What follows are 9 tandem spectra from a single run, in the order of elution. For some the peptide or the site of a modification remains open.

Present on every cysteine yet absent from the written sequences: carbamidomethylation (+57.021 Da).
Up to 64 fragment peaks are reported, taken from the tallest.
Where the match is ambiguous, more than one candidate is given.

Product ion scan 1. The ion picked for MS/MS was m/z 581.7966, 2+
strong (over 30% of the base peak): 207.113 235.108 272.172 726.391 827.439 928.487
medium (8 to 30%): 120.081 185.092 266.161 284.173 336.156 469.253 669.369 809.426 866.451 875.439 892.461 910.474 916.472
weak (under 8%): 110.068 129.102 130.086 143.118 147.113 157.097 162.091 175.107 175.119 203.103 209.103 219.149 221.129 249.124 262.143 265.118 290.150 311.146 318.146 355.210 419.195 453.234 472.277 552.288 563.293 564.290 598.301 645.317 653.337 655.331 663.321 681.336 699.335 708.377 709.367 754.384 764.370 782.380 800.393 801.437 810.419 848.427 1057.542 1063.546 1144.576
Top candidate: SFTTGSLNAHK - 99%
Molecular formula: C50H79N15O17
Monoisotopic mass: 1161.5778 Da
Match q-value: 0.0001
Order not shown by the fragments: S1-F2, S6-L7
Ions assigned: 207.113 a2; 928.487 y9; 827.439 y8; 726.391 y7; 235.108 b2; 284.173 y2; 910.474 y9-H2O; 120.081 imm F; 669.369 y6; 469.253 y4; 336.156 b3; 809.426 y8-H2O; 185.092 internal-TT-H2O; 266.161 y2-H2O; 129.102 y1-H2O; 318.146 b3-H2O; 147.113 y1; 355.210 y3; 130.086 y1-NH3; 708.377 y7-H2O; 419.195 b4-H2O; 203.103 internal-TT; 175.107 internal-TT-CO; 1057.542 y10-H2O; 810.419 y8-NH3; 209.103 internal-AH; 709.367 y7-NH3; 249.124 internal-FT; 221.129 internal-FT-CO

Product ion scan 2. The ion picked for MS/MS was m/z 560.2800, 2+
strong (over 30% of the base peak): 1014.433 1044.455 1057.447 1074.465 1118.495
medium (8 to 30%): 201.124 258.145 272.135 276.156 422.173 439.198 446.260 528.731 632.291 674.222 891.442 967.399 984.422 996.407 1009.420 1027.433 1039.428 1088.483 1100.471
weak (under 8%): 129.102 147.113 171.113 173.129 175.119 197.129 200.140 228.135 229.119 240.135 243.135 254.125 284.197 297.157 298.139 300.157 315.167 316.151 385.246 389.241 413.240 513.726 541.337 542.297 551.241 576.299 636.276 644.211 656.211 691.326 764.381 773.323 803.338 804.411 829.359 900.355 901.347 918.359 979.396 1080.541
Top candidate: DLSLDGKDEK - 90%
Molecular formula: C46H78N12O20
Monoisotopic mass: 1118.5455 Da
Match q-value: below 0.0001
Order not shown by the fragments: D1-L2, G6-D8
Ions assigned: 201.124 a2; 891.442 y8; 276.156 y2; 258.145 y2-H2O; 129.102 y1-H2O; 147.113 y1; 691.326 y6; 229.119 b2; 804.411 y7; 576.299 y5; 298.139 b3-H2O; 316.151 b3

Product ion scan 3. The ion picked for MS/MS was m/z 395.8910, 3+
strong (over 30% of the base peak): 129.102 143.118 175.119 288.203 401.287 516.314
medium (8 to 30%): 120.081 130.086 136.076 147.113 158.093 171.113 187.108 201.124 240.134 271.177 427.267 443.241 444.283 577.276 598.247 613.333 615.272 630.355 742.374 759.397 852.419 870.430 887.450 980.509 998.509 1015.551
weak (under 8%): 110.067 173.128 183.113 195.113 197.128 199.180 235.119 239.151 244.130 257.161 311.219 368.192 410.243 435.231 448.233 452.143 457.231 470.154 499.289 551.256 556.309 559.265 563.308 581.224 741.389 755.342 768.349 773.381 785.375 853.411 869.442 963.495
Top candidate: GLKQENDILR - 99%
Molecular formula: C50H88N16O17
Monoisotopic mass: 1184.6513 Da
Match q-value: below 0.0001
Order not shown by the fragments: G1-L2
Ions assigned: 288.203 y2; 143.118 a2; 175.119 y1; 401.287 y3; 516.314 y4; 759.397 y6; 870.430 y7-NH3; 887.450 y7; 271.177 y2-NH3; 630.355 y5; 742.374 y6-NH3; 158.093 y1-NH3; 1015.551 y8; 171.113 b2; 613.333 y5-NH3; 427.267 b4; 257.161 internal-KQ; 869.442 y7-H2O; 556.309 b5; 741.389 y6-H2O; 768.349 b7-NH3; 785.375 b7; 499.289 y4-NH3; 435.231 y7-H2O²⁺; 410.243 b4-NH3

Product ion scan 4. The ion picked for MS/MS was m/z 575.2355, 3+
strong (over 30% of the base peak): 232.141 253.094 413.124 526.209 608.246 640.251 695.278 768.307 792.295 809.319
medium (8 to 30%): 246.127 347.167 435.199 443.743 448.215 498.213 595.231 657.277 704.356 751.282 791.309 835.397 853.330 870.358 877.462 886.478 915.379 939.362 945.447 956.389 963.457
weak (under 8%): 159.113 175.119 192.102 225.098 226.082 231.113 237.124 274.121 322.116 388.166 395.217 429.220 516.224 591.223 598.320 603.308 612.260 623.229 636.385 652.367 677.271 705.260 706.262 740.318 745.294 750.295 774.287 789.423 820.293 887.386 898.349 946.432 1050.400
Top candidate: DHCLNQFNSCTDGR - 99%
Molecular formula: C67H102N24O26S2
Monoisotopic mass: 1722.6839 Da
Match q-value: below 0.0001
Order not shown by the fragments: D1-H2
Ions assigned: 809.319 y7; 695.278 y6; 768.307 b6; 640.251 b5; 792.295 y7-NH3; 232.141 y2; 413.124 b3; 608.246 y5; 526.209 b4; 253.094 b2; 448.215 y4; 498.213 a4; 956.389 y8; 751.282 b6-NH3; 939.362 y8-NH3; 246.127 internal-CL-CO; 791.309 y7-H2O; 347.167 y3; 915.379 b7; 175.119 y1; 623.229 b5-NH3; 612.260 a5; 898.349 b7-NH3; 740.318 a6; 591.223 y5-NH3; 677.271 y6-H2O; 388.166 internal-CLN; 887.386 a7; 516.224 internal-CLNQ; 225.098 a2; 750.295 b6-H2O; 274.121 internal-CL
Probable second peptide in the scan: SVQMTEAEVR, charge 2, m/z 575.28; its peaks: 603.308 y5; 704.356 y6; 835.397 y7; 963.457 y8

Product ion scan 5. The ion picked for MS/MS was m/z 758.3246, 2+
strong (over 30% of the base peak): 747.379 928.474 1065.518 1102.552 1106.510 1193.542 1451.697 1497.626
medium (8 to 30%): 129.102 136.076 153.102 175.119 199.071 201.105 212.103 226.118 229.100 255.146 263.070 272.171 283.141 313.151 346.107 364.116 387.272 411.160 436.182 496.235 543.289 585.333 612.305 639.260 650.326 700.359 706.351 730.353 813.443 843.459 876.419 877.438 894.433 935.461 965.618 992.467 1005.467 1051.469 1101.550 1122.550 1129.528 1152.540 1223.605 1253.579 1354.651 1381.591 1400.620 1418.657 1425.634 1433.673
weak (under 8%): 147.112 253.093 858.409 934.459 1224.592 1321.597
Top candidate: M(+15.99)DTFEEPPTYNR - 99%
Molecular formula: C65H94N16O24S
Monoisotopic mass: 1514.6348 Da
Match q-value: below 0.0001
Order not shown by the fragments: M1-D2, P8-N11
Ions assigned: 747.379 y6; 175.119 y1; 1005.467 y8; 263.070 b2; 1152.540 y9; 876.419 y7; 730.353 y6-NH3; 346.107 b3-H2O; 364.116 b3; 1253.579 y10; 650.326 y5; 136.076 imm Y; 199.071 b2-CH4SO; 858.409 y7-H2O

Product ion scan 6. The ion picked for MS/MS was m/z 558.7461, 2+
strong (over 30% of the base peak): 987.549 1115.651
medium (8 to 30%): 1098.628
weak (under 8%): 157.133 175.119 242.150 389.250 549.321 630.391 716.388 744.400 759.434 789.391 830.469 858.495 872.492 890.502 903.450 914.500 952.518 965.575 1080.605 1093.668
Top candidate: GTGEEFDFSK - 60%
Ions assigned: none made

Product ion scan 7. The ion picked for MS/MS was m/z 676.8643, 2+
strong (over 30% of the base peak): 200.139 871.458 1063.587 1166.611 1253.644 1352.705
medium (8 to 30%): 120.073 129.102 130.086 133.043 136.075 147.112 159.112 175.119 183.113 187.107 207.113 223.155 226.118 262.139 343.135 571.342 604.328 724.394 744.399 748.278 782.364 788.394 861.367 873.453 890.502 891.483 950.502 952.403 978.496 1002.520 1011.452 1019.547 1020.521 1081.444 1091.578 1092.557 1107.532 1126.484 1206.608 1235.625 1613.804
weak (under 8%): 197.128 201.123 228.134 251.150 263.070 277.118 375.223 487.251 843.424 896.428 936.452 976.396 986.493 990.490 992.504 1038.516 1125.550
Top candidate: VSFEYRPVIDK - 99%
Molecular formula: C63H97N15O18
Monoisotopic mass: 1351.7136 Da
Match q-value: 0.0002
Order not shown by the fragments: Y5-R6, P7-V8
Ions assigned: 1253.644 y10; 1166.611 y9; 1352.705 precursor; 1063.587 a9; 1206.608 b10; 1019.547 y8; 262.139 y2; 890.502 y7; 147.112 y1; 950.502 a8; 129.102 y1-H2O; 978.496 b8; 136.075 imm Y; 159.112 a2; 130.086 y1-NH3; 1091.578 b9; 187.107 b2; 782.364 b6; 1235.625 y10-H2O; 1002.520 y8-NH3; 571.342 y5; 375.223 y3
Probable second peptide in the scan: NIDDYESQLEK, charge 2, m/z 677.31; its peaks: 228.134 b2; 604.328 y5; 896.428 y7; 1011.452 y8; 1126.484 y9

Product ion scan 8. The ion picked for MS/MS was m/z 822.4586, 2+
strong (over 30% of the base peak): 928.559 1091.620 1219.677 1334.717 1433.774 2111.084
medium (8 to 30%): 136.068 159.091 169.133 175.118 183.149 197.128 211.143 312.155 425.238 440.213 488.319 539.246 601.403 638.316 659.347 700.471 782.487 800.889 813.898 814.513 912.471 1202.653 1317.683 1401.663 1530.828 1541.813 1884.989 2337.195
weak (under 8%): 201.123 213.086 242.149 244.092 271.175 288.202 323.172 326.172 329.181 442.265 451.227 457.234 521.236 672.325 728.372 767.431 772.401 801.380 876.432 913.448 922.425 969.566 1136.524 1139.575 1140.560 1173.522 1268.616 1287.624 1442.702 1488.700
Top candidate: LPVDQYNNVLTVLR - 99%
Molecular formula: C74H122N20O22
Monoisotopic mass: 1642.9043 Da
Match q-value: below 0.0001
Order not shown by the fragments: T11-V12
Ions assigned: 1334.717 y11; 1091.620 y9; 928.559 y8; 1433.774 y12; 1219.677 y10; 175.118 y1; 312.155 internal-PVD; 211.143 b2; 169.133 internal-PV-CO; 601.403 y5; 1530.828 y13; 1202.653 y10-NH3; 183.149 a2; 814.513 y7; 700.471 y6; 197.128 internal-PV; 488.319 y4; 440.213 internal-PVDQ; 1317.683 y11-NH3; 659.347 y11-NH3²⁺; 425.238 b4; 288.202 y2; 244.092 internal-DQ; 201.123 internal-TV; 271.175 y2-NH3; 1139.575 b10-NH3

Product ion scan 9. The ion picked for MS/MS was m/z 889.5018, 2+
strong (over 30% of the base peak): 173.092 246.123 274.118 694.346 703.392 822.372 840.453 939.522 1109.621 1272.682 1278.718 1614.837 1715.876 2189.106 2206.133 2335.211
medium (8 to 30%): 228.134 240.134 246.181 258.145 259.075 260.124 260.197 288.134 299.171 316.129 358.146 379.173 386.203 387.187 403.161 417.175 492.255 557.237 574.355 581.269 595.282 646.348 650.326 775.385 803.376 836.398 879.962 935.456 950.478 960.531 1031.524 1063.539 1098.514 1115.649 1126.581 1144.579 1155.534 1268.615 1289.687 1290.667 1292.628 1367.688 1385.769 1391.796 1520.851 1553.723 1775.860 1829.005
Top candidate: EKEIYNSVLSEILLK - 90%
Molecular formula: C81H136N18O26
Monoisotopic mass: 1776.9873 Da
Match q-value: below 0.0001
Order not shown by the fragments: E1-K2, N6-E11, L14-K15
Ions assigned: 1278.718 y11; 1614.837 b14-NH3; 694.346 b12-H2O²⁺; 240.134 b2-H2O; 387.187 b3; 1115.649 y10; 1391.796 y12; 1292.628 b11; 1520.851 y13; 260.197 y2; 258.145 b2

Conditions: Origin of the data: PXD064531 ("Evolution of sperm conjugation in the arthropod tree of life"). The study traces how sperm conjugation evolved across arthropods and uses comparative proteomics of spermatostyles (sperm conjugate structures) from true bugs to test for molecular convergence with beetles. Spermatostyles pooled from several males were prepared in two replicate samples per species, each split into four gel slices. Sample conditions: organism: Cuerna striata; material: spermatostyles (pooled from several males); extract: SDS-PAGE gel slice, in-gel tryptic digest; fraction: gel slice 2. Protease: trypsin. What were the spectra measured on? Orbitrap Fusion Lumos.